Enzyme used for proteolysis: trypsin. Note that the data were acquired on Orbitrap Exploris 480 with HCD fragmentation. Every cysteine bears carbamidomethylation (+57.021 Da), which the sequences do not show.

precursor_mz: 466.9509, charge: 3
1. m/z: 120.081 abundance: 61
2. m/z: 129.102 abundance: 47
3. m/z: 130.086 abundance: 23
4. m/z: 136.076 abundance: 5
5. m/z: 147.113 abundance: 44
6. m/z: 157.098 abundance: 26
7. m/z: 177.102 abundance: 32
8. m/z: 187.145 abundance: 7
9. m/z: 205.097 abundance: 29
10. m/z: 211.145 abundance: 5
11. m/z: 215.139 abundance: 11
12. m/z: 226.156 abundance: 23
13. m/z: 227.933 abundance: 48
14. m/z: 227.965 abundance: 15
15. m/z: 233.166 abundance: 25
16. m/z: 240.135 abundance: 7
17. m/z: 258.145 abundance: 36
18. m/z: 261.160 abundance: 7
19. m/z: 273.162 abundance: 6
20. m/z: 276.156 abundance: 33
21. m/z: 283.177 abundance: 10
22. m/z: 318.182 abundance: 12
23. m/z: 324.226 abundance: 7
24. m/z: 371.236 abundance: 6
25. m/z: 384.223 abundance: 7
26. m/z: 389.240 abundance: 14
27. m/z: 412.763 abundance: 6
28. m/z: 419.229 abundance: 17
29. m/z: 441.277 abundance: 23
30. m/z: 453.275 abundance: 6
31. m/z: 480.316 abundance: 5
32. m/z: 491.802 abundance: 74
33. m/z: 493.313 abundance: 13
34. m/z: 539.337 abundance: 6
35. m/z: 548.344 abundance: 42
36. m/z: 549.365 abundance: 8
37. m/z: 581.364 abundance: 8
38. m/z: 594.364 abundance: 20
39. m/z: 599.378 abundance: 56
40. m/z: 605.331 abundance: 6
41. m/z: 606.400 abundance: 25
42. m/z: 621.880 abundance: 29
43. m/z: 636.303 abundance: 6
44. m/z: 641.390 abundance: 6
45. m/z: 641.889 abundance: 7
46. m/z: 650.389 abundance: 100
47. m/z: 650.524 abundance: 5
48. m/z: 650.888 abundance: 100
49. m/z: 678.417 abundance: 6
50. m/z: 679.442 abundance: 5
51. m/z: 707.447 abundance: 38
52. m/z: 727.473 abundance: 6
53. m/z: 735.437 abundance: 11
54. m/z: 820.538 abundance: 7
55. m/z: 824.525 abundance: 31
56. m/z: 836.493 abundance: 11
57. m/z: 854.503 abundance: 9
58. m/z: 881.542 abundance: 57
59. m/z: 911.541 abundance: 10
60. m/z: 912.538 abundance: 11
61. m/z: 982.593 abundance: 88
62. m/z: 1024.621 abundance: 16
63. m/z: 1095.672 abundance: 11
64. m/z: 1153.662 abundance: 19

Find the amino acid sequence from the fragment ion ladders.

With m/z 466.9509 and charge 3+, the precursor has a neutral mass of 1397.831 Da.

Stepping through the y ions from the C-terminus, beginning from water plus a proton (19.018):
y1 147.113: +128.095 = K
y2 276.156: +129.043 = E
y3 389.240: +113.084 = L/I
y5 599.378: +210.138 = a gap (could be L/I + P, in either order)
y6 727.473: +128.095 = K
y7 824.525: +97.052 = P
y8 881.542: +57.017 = G
y9 982.593: +101.051 = T
y10 1095.672: +113.079 = L/I
The gap from the last y ion to the whole peptide (MH+) is 303.17, which corresponds to a gap (could be F + R, in either order)

That gives {303.17}LTGPK{210.138}LEK; these steps do not settle the rest. Any L could be I.

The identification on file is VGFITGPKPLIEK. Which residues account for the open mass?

303.17: VGF, 303.158 by calculation
210.138: PL, 210.137 by calculation
Its calculated mass is 1397.828 Da, and the precursor gives 1397.831.

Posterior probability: 99%
What each peak is:
120.08: Imm-F
129.10: a(2)
130.09: y(1)-17
147.11: y(1)
157.10: b(2)
177.10: internal GF-28
187.15: internal IT-28
205.10: internal GF
211.15: internal PL
215.14: internal IT
226.16: internal PK
233.17: internal FI-28
258.15: y(2)-18
261.16: internal FI
276.16: y(2)
283.18: internal GPK
318.18: internal GFI
324.23: internal PLI
384.22: internal TGPK
389.24: y(3)
412.76: y(7)(2+)
419.23: internal GFIT
441.28: y(8)(2+)
453.28: internal PLIE
491.80: y(9)(2+)
539.34: y(10)-18(2+)
548.34: y(10)(2+)
581.36: y(5)-18
599.38: y(5)
621.88: y(11)(2+)
650.39: y(12)(2+)
650.89: y(12)(2+) isotope
678.42: internal PKPLIE
727.47: y(6)
824.53: y(7)
881.54: y(8)
982.59: y(9)
1095.67: y(10)